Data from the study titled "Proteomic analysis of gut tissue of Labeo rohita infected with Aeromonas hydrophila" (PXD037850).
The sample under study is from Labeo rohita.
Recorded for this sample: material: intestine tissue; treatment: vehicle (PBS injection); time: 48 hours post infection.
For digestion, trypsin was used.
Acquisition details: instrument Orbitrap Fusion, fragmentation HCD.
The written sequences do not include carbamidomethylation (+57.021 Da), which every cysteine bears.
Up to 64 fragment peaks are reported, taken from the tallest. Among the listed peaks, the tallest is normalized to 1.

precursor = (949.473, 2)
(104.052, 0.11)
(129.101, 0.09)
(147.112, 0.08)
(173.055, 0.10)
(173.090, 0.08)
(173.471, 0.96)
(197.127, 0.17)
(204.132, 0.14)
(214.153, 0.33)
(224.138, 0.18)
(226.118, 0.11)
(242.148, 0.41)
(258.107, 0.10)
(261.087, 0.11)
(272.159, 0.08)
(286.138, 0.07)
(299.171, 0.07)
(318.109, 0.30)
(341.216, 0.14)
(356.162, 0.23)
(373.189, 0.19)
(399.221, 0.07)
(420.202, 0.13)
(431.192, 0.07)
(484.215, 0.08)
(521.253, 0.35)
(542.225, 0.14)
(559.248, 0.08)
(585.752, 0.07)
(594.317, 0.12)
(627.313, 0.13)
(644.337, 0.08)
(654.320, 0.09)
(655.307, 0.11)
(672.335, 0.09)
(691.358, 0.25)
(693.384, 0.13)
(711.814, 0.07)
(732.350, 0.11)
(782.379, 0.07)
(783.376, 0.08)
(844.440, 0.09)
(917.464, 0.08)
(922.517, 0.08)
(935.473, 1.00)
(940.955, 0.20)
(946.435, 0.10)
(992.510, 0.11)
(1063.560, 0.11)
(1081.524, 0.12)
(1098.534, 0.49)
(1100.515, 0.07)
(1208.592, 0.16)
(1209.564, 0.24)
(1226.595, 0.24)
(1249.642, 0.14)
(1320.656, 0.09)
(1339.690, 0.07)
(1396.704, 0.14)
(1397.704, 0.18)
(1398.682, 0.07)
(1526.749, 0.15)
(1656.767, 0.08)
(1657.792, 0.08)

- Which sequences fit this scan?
  1. QLMEGIQYPFGLTTDGK | 99%

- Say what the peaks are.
  104.05 [M immonium], 129.10 [y1-H2O], 147.11 [y1], 173.06 [int(DG)], 204.13 [y2], 214.15 [a2], 224.14 [b2-H2O], 242.15 [b2], 261.09 [int(ME)], 272.16 [int(GLT)], 299.17 [int(GIQ)], 318.11 [int(MEG)], 356.16 [b3-NH3], 373.19 [b3], 420.20 [y4], 431.19 [int(LMEG)], 484.22 [b4-H2O], 521.25 [y5], 542.23 [b5-NH3], 559.25 [b5], 644.34 [a6], 654.32 [b6-H2O], 655.31 [b6-NH3], 672.34 [b6], 691.36 [y7], 782.38 [b7-H2O], 783.38 [b7-NH3], 917.46 [y9-H2O], 935.47 [y9], 940.96 [precursor-NH3^2+], 946.44 [b8-NH3], 1081.52 [y10-NH3], 1098.53 [y10], 1208.59 [y11-H2O], 1209.56 [y11-NH3], 1226.60 [y11], 1339.69 [y12], 1396.70 [y13], 1397.70 [y13 M+1], 1656.77 [y15]

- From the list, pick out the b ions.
  b2, b3, b5 and b6.

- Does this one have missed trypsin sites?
  It has none.